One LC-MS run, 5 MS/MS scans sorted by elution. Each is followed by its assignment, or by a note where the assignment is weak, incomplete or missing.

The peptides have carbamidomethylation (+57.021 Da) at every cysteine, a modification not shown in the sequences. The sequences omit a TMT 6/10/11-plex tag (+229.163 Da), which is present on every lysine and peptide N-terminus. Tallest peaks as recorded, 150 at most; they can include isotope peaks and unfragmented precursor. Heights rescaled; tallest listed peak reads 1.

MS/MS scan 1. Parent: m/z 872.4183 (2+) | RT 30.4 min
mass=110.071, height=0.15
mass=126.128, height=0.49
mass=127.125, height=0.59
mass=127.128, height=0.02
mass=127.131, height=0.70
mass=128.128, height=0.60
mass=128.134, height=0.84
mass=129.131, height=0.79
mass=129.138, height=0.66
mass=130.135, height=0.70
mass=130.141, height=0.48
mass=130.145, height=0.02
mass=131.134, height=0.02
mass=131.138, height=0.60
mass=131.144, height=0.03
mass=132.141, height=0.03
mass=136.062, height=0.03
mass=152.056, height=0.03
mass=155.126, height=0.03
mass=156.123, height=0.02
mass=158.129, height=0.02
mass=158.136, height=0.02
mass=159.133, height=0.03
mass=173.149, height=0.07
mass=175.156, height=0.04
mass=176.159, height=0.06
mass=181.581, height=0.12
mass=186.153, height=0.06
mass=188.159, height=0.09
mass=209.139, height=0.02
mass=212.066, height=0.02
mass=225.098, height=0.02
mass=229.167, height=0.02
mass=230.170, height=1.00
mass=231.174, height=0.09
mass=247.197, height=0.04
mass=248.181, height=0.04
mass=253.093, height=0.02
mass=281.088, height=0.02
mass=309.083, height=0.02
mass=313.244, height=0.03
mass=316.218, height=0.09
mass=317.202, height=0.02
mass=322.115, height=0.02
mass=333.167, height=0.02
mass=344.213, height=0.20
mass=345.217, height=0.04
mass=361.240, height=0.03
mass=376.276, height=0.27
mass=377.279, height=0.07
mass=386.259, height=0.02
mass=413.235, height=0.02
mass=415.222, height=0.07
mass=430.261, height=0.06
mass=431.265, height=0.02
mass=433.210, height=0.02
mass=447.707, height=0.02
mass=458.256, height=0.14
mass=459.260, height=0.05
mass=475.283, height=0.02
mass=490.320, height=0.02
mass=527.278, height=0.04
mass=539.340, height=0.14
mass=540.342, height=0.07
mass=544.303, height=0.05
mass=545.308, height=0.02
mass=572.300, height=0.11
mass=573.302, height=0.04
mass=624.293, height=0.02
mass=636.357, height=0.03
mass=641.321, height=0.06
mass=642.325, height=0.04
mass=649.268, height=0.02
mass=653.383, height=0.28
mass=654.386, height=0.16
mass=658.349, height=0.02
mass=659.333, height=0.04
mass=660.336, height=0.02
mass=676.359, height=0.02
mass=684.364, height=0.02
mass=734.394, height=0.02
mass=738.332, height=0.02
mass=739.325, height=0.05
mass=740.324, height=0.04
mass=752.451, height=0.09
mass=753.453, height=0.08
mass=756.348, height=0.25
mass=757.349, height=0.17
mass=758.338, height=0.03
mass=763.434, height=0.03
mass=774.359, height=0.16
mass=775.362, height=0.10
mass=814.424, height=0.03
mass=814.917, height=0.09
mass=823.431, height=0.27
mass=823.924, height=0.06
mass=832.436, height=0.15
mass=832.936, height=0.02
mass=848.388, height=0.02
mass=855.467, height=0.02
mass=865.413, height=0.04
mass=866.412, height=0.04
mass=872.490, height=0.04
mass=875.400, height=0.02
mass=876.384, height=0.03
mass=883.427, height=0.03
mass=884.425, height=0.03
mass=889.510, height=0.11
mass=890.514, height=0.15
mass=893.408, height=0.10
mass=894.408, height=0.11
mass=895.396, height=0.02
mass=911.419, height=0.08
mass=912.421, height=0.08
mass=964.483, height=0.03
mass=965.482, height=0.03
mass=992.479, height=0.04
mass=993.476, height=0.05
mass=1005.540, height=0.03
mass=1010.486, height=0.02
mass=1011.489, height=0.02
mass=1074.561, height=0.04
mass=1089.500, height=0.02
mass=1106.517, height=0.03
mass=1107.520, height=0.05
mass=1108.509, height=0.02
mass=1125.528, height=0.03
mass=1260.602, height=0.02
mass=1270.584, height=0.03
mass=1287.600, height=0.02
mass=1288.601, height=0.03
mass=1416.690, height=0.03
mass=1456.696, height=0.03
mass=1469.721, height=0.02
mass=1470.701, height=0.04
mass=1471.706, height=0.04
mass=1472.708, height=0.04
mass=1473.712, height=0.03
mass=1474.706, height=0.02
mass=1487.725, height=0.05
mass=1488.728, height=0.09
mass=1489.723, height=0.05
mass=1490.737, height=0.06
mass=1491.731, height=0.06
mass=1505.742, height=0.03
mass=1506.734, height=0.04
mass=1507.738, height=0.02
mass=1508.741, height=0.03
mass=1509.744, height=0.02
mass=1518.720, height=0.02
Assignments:
376.28: y1+ +K
539.34: y2+ +Y
653.38: y3+ +N
752.45: y4+ +V
889.51: y5+ +H
344.21: b1+ +N
458.26: b2+ +N
572.30: b3+ +N
636.36: y3-NH3+
641.32: b4-H3PO4+
756.35: b5-H3PO4+
893.41: b6-H3PO4+
992.48: b7-H3PO4+
1106.52: b8-H3PO4+
316.22: a1+
430.26: a2+
544.30: a3+
110.07: imm(H)
230.17: intact tag
126.13: reporter
127.13: reporter
127.13: reporter
127.13: reporter
128.13: reporter
128.13: reporter
129.13: reporter
129.14: reporter
130.14: reporter
130.14: reporter
130.15: reporter
131.13: reporter
131.14: reporter
131.14: reporter
132.14: reporter 13C
231.17: intact tag 13C
345.22: b1+ 13C
377.28: y1+ 13C
431.27: a2+ 13C
459.26: b2+ 13C
540.34: y2+ 13C
545.31: a3+ 13C
573.30: b3+ 13C
642.33: b4-H3PO4+ 13C
654.39: y3+ 13C
753.45: y4+ 13C
757.35: b5-H3PO4+ 13C
890.51: y5+ 13C
894.41: b6-H3PO4+ 13C
993.48: b7-H3PO4+ 13C
1107.52: b8-H3PO4+ 13C
Peptide matches:
#1 NNNS(+79.97)DHVNYK at M+1, probability 0.95
Matched intensity: 74% | Neutral mass: 1742.822 Da (M+1 peak)

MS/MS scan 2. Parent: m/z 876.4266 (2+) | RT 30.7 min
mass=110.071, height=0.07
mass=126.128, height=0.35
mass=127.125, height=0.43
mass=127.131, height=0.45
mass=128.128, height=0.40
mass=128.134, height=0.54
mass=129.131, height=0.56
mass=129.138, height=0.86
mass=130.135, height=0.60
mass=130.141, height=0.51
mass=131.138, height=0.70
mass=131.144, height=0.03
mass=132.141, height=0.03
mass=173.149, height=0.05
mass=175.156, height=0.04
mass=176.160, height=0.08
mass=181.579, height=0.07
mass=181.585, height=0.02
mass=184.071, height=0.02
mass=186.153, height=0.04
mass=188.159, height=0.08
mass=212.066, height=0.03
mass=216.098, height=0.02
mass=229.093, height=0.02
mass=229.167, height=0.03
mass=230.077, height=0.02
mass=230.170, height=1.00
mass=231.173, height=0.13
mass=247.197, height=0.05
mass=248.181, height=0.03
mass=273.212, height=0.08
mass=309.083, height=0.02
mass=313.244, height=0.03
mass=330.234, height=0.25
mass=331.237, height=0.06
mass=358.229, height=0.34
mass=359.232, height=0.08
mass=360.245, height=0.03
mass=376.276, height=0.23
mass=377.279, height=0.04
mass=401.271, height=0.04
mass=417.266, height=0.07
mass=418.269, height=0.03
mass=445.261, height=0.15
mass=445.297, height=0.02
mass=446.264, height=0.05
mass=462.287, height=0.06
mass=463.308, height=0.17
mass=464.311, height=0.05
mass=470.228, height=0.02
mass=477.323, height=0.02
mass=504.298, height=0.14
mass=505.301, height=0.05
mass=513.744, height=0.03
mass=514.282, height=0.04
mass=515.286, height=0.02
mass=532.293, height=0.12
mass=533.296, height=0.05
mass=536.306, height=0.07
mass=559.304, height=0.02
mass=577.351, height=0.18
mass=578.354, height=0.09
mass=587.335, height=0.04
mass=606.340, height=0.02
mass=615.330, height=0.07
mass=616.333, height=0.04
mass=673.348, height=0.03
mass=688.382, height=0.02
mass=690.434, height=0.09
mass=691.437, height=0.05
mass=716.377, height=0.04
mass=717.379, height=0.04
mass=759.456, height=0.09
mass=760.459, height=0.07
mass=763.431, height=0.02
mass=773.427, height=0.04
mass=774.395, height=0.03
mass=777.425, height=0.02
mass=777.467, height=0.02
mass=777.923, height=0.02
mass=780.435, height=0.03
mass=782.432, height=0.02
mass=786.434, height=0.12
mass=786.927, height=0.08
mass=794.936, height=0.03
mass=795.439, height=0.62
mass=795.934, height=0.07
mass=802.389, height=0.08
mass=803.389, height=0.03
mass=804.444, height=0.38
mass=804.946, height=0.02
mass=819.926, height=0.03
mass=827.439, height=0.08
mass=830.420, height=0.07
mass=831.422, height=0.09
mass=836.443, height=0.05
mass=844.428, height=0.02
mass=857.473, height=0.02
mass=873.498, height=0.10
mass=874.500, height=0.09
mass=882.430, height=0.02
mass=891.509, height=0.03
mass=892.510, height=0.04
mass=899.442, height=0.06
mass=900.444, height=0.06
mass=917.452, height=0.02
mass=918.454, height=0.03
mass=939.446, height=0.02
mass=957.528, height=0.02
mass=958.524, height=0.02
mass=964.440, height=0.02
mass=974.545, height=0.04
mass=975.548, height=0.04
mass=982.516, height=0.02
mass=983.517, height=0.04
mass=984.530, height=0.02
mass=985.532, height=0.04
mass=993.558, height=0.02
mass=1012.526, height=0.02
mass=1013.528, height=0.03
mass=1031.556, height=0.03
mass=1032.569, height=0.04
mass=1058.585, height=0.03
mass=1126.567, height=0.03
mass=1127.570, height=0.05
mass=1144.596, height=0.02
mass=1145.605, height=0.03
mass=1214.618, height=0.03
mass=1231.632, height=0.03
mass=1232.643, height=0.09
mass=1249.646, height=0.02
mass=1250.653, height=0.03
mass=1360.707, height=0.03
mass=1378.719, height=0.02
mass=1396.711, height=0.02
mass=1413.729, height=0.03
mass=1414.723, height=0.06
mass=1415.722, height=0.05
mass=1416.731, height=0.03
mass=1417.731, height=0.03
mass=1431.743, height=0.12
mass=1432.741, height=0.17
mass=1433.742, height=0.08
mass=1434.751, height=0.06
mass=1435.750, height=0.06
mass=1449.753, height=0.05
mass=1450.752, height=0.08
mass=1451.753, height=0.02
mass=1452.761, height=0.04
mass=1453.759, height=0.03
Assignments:
376.28: y1+ +K
463.31: y2+ +S
577.35: y3+ +N
690.43: y4+ +I
777.47: y5+ +S
891.51: y6+ +N
358.23: b1+ +Q
445.26: b2+ +S
532.29: b3+ +S
445.30: y2-H2O+
759.46: y5-H2O+
873.50: y6-H2O+
974.55: y7-H3PO4+
514.28: b3-H2O+
615.33: b4-CH4SO+
330.23: a1+
417.27: a2+
504.30: a3+
230.17: intact tag
126.13: reporter
127.13: reporter
127.13: reporter
128.13: reporter
128.13: reporter
129.13: reporter
129.14: reporter
130.14: reporter
130.14: reporter
131.14: reporter
131.14: reporter
132.14: reporter 13C
231.17: intact tag 13C
331.24: a1+ 13C
359.23: b1+ 13C
377.28: y1+ 13C
418.27: a2+ 13C
446.26: b2+ 13C
464.31: y2+ 13C
505.30: a3+ 13C
515.29: b3-H2O+ 13C
533.30: b3+ 13C
578.35: y3+ 13C
616.33: b4-CH4SO+ 13C
691.44: y4+ 13C
760.46: y5-H2O+ 13C
874.50: y6-H2O+ 13C
892.51: y6+ 13C
975.55: y7-H3PO4+ 13C
Peptide matches:
#1 QSSM(+15.99)T(+79.97)NSINSK at M+1, probability 0.80
#2 QSSM(+15.99)TNS(+79.97)INSK at M+1, probability 0.15
Neutral mass: 1750.839 Da (M+1 peak)

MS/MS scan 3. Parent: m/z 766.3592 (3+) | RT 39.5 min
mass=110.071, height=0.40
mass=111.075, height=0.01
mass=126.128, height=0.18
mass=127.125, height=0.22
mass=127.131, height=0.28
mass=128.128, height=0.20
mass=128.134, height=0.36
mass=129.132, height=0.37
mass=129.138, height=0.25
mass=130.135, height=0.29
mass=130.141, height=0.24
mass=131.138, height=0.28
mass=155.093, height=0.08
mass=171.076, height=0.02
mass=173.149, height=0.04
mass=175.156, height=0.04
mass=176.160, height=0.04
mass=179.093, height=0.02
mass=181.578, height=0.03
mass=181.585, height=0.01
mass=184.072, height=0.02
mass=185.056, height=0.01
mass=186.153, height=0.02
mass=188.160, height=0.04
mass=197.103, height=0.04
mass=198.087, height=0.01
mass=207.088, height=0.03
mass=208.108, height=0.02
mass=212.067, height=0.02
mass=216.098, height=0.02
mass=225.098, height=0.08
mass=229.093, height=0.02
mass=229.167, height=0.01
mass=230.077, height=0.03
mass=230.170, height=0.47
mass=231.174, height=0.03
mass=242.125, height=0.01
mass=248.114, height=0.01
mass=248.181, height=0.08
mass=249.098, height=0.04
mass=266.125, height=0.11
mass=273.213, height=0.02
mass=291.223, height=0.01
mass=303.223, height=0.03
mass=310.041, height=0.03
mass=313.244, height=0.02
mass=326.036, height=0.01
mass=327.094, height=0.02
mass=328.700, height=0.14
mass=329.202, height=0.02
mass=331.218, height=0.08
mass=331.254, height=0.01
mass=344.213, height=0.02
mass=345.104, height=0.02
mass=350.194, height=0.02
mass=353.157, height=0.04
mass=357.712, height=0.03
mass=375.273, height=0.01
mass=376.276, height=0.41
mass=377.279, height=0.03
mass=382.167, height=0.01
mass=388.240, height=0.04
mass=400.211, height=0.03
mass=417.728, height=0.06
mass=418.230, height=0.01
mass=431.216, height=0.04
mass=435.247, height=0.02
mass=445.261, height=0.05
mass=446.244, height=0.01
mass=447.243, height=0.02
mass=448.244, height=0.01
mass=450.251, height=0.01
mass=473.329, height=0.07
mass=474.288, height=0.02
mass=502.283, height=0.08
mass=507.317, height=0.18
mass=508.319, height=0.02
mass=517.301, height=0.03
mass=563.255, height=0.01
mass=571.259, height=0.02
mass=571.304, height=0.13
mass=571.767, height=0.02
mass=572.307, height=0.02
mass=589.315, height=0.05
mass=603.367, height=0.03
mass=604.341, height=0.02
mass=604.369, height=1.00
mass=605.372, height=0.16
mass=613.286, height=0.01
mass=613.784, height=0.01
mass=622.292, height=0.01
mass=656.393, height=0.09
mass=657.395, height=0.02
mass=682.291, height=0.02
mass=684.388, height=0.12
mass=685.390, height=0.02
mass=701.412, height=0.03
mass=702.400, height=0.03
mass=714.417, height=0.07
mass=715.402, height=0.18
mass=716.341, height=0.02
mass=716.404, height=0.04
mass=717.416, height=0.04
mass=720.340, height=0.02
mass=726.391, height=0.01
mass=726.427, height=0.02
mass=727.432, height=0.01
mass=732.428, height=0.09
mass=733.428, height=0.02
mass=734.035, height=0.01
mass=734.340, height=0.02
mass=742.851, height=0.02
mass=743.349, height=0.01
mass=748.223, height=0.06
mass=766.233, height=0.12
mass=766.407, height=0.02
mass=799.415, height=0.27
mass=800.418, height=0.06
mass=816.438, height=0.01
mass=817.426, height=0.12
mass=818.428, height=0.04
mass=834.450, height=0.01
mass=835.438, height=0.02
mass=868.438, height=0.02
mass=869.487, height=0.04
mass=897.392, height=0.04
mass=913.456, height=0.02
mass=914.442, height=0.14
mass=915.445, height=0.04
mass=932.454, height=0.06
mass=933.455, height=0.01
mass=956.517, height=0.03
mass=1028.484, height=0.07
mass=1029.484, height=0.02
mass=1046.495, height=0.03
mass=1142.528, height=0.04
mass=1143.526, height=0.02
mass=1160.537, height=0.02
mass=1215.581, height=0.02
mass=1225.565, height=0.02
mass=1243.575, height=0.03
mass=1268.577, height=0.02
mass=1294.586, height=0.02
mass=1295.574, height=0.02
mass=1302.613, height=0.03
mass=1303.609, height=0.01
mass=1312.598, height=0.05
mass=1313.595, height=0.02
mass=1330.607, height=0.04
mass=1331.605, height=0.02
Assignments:
376.28: y1+ +K
507.32: y2+ +M
604.37: y3+ +P
732.43: y4+ +Q
869.49: y5+ +H
435.25: y5++
956.52: y6+ +S
331.22: b1+ +T
388.24: b2+ +G
445.26: b3+ +G
502.28: b4+ +G
589.32: b5+ +S
702.40: b6+ +L
817.43: b7+ +D
932.45: b8+ +N(+0.98)
1046.50: b9+ +N
1160.54: b10+ +N
714.42: y4-H2O+
715.40: y4-NH3+
571.30: b5-H2O+
684.39: b6-H2O+
799.42: b7-H2O+
914.44: b8-H2O+
1028.48: b9-H2O+
1142.53: b10-H2O+
1243.58: b11-H3PO4+
1330.61: b12-H3PO4+
734.34: b13-H3PO4++
303.22: a1+
474.29: a4+
197.10: SH-CO internal
207.09: SH-H2O internal
225.10: SH internal
229.09: NN internal
230.08: N(+0.98)N internal
266.13: HQ internal
345.10: DN(+0.98)N internal
353.16: SHQ internal
110.07: imm(H)
230.17: intact tag
126.13: reporter
127.13: reporter
127.13: reporter
128.13: reporter
128.13: reporter
129.13: reporter
129.14: reporter
130.14: reporter
130.14: reporter
131.14: reporter
111.08: imm(H) 13C
231.17: intact tag 13C
377.28: y1+ 13C
508.32: y2+ 13C
572.31: b5-H2O+ 13C
605.37: y3+ 13C
685.39: b6-H2O+ 13C
716.40: y4-NH3+ 13C
733.43: y4+ 13C
800.42: b7-H2O+ 13C
818.43: b7+ 13C
915.45: b8-H2O+ 13C
933.46: b8+ 13C
1029.48: b9-H2O+ 13C
1143.53: b10-H2O+ 13C
1331.61: b12-H3PO4+ 13C
Peptide matches:
#1 TGGGSLDN(+0.98)NNT(+79.97)SHQPMK, probability 0.80
#2 TGGGSLDNN(+0.98)NT(+79.97)SHQPMK, probability 0.10
Neutral mass: 2296.056 Da

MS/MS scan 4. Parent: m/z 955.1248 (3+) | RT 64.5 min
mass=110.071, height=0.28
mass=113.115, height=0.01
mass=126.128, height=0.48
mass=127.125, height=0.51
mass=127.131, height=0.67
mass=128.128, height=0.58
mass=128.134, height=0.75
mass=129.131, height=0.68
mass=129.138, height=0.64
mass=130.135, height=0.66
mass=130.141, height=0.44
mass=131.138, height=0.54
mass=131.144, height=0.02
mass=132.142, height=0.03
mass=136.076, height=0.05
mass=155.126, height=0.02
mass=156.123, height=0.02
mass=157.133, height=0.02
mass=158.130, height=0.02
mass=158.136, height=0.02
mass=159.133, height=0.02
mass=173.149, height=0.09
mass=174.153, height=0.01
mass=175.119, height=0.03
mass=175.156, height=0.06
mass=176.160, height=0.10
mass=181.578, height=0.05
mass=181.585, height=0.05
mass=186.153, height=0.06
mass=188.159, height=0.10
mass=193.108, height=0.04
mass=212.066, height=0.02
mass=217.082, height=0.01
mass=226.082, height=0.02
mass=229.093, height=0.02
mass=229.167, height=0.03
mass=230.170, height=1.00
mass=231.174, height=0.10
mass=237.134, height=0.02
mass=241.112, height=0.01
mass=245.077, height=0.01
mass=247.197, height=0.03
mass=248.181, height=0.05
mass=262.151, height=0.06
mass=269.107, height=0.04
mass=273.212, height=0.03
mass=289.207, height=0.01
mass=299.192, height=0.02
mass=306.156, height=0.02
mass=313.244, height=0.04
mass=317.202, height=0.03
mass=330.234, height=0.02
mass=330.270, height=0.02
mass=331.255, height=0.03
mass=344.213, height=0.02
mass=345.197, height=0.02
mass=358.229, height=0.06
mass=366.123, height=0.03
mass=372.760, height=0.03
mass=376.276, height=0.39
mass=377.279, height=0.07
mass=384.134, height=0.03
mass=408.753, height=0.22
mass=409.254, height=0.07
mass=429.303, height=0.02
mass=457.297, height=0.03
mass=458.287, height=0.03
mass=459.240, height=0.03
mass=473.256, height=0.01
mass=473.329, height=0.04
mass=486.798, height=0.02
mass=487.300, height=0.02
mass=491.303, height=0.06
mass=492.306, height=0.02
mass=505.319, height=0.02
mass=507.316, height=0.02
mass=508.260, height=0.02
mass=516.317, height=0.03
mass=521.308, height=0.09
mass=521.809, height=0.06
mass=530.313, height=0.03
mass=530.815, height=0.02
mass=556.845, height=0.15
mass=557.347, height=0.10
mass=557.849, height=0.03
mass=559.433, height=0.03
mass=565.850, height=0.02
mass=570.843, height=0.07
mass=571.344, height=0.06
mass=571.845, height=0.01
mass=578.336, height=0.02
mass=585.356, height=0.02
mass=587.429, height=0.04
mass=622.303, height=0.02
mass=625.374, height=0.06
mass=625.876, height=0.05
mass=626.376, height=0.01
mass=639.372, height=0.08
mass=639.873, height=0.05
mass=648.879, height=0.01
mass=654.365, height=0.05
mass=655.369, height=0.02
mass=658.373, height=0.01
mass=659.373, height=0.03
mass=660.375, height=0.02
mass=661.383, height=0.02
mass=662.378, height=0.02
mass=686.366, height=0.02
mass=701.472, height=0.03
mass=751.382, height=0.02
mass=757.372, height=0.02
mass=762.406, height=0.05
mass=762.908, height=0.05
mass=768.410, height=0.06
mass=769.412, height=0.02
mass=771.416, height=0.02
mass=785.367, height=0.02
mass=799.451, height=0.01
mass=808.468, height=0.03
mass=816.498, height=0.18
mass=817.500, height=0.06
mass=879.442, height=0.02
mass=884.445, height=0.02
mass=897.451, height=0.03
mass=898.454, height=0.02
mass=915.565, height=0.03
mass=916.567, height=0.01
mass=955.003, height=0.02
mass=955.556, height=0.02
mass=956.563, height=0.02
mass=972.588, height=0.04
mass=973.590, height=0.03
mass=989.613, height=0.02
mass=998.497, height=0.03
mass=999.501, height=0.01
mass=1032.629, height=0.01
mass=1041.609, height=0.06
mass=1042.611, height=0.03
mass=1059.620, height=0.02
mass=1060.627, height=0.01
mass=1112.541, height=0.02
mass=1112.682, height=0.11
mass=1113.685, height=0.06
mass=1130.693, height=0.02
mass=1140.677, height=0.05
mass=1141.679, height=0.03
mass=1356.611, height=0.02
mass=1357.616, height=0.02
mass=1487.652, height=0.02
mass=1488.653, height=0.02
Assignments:
376.28: y1+ +K
491.30: y2+ +D
654.37: y3+ +Y
768.41: y4+ +N
897.45: y5+ +E
998.50: y6+ +T
1112.54: y7+ +N
1356.61: y9+ +DE
1487.65: y10+ +M
587.43: b1+ +K
701.47: b2+ +N
816.50: b3+ +D
408.75: b3++
915.57: b4+ +V
458.29: b4++
972.59: b5+ +G
486.80: b5++
751.38: y4-NH3+
879.44: y5-H2O+
1041.61: b6-H3PO4+
521.31: b6-H3PO4++
1140.68: b7-H3PO4+
570.84: b7-H3PO4++
639.37: b8-H3PO4++
762.41: b10-H3PO4++
559.43: a1+
384.13: HMD internal
110.07: imm(H)
136.08: imm(Y)
230.17: intact tag
126.13: reporter
127.13: reporter
127.13: reporter
128.13: reporter
128.13: reporter
129.13: reporter
129.14: reporter
130.14: reporter
130.14: reporter
131.14: reporter
131.14: reporter
132.14: reporter 13C
231.17: intact tag 13C
377.28: y1+ 13C
409.25: b3++ 13C
487.30: b5++ 13C
492.31: y2+ 13C
521.81: b6-H3PO4++ 13C
571.34: b7-H3PO4++ 13C
571.85: b7-H3PO4++ 13C2
639.87: b8-H3PO4++ 13C
655.37: y3+ 13C
762.91: b10-H3PO4++ 13C
769.41: y4+ 13C
817.50: b3+ 13C
898.45: y5+ 13C
916.57: b4+ 13C
973.59: b5+ 13C
999.50: y6+ 13C
1042.61: b6-H3PO4+ 13C
1141.68: b7-H3PO4+ 13C
1357.62: y9+ 13C
1488.65: y10+ 13C
Peptide matches:
#1 KNDVGS(+79.97)VHMDENTENYDK at M+1, probability 0.99
Matched intensity: 79% | Neutral mass: 2862.353 Da (M+1 peak)

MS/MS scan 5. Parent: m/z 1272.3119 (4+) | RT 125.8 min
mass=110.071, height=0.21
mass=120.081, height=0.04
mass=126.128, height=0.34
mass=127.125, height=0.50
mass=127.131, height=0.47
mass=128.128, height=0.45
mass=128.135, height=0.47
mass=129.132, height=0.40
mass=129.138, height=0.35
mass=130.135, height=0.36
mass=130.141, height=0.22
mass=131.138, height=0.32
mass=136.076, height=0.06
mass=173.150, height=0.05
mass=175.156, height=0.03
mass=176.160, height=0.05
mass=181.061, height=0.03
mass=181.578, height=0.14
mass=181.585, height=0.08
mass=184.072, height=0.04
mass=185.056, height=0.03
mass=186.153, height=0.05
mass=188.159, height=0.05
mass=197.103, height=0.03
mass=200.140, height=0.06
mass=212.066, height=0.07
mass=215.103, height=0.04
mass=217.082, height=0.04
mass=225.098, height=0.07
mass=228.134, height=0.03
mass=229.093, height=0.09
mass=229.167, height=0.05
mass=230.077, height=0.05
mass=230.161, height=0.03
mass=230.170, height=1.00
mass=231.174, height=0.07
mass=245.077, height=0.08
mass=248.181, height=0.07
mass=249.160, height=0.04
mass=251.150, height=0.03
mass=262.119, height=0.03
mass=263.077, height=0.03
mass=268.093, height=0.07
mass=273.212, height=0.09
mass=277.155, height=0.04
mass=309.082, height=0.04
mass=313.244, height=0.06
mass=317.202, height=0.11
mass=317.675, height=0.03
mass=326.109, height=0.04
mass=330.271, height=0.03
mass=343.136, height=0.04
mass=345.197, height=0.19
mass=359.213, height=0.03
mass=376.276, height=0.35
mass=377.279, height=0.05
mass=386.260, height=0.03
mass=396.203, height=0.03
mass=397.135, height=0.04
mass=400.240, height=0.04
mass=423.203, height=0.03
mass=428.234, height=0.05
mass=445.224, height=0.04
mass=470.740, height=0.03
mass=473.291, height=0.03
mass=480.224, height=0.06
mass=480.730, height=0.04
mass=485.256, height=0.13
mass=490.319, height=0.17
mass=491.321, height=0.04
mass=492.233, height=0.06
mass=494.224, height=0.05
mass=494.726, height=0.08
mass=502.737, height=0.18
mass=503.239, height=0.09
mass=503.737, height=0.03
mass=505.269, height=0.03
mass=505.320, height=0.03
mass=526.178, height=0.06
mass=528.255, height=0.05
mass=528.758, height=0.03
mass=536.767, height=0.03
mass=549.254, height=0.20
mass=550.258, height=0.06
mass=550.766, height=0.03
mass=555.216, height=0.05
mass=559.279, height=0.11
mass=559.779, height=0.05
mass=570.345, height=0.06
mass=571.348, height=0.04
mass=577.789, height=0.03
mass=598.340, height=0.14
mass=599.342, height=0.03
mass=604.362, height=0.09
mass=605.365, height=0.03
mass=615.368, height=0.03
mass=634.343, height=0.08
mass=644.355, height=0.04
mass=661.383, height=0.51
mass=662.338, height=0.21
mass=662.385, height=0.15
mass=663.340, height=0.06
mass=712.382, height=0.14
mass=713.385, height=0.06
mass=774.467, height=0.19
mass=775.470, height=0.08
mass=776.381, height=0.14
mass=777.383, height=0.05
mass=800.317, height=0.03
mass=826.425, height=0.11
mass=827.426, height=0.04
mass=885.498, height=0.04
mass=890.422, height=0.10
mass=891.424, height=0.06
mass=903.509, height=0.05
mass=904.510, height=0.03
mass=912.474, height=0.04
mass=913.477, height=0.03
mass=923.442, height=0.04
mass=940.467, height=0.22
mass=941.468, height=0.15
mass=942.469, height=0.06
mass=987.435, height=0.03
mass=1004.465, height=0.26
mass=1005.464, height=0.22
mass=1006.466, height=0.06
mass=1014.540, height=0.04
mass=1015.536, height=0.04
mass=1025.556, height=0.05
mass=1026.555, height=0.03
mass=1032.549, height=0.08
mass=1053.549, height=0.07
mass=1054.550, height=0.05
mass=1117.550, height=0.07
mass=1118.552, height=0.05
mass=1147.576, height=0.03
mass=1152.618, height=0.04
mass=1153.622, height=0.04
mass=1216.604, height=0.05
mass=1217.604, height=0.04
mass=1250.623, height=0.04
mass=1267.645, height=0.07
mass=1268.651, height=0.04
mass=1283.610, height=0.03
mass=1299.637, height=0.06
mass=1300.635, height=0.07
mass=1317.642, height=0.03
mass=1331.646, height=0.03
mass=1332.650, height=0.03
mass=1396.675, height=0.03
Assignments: no ion series assigned
Peptide matches: no peptide assigned
Neutral mass: 5085.218 Da

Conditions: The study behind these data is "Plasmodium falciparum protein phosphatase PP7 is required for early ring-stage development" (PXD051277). Biological source: Plasmodium falciparum 3D7. The study examines the role of the calcium-dependent phosphatase PP7 in asexual blood-stage Plasmodium falciparum using a rapamycin-inducible DiCre gene disruption line. Schizonts from vehicle (DMSO) and rapamycin-treated PP7-HA:loxP parasites (five replicates each) were pooled into one TMT10plex set for phosphoproteomics, so each run mixes both conditions. Sample details: strain: 3D7 DiCre PP7-HA:loxP; material: schizonts (saponin-lysed parasite pellet); medium: RPMI 1640 with Albumax II in human erythrocytes; extract: SMOAC phosphopeptide enrichment, basic reversed-phase fractionation; tmt channels: vehicle (DMSO) vs rapamycin-induced PP7 disruption, 5 each; fraction: fraction 4. Protein digestion was performed with trypsin. Acquisition details: instrument Orbitrap Eclipse, fragmentation HCD.